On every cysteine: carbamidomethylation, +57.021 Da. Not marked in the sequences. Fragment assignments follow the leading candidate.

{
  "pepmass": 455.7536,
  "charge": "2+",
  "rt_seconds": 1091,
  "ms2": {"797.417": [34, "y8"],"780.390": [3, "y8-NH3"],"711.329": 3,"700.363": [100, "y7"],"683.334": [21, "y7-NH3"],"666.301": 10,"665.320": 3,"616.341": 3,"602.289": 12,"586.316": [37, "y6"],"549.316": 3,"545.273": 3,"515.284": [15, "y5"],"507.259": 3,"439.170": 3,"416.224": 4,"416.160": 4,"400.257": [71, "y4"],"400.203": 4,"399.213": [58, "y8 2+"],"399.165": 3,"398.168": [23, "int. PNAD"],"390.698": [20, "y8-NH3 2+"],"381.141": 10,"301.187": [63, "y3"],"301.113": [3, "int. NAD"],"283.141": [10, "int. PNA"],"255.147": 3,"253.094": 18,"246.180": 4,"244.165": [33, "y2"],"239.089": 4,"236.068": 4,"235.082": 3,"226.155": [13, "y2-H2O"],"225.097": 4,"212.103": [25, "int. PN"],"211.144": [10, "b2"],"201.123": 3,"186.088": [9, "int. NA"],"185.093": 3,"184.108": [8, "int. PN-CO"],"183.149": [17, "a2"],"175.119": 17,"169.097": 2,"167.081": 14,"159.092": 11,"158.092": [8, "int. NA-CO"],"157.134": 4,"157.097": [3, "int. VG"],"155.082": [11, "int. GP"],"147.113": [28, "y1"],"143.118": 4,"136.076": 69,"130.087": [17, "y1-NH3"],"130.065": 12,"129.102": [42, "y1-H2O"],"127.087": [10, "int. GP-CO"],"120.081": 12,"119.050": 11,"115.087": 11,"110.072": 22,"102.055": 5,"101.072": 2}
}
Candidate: LPNADVGPK
Reliability: confident, 99%
Close rivals: none found
Modifications: none; Chemical formula: C40H67N11O13; Precursor error: +0.7 ppm; Matched intensity: 69%; Cleavages seen: 8 of 8; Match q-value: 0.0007; Protein match: Plant heme peroxidase family profile domain-containing protein (PHATR_13244, B5Y3E9); Position in protein: 105-113; Taxon: Phaeodactylum tricornutum; Neutral mass: 909.493 Da; Order not fixed by the main ion series: none

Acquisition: Sample origin: Phaeodactylum tricornutum. The study provides a reference proteome of the model diatom Phaeodactylum tricornutum under nitrogen shortage. Cells were grown for 7 days in triplicate flasks in nitrogen-rich (10N10P) or nitrate-free (00N10P) artificial seawater medium, and proteomes were compared by label-free quantitative proteomics. Sample conditions: strain: Pt1 CCMP2561; material: cells; time: 7 days. Protease: trypsin. For these measurements the instrument was Q Exactive HF and fragmentation was done by HCD.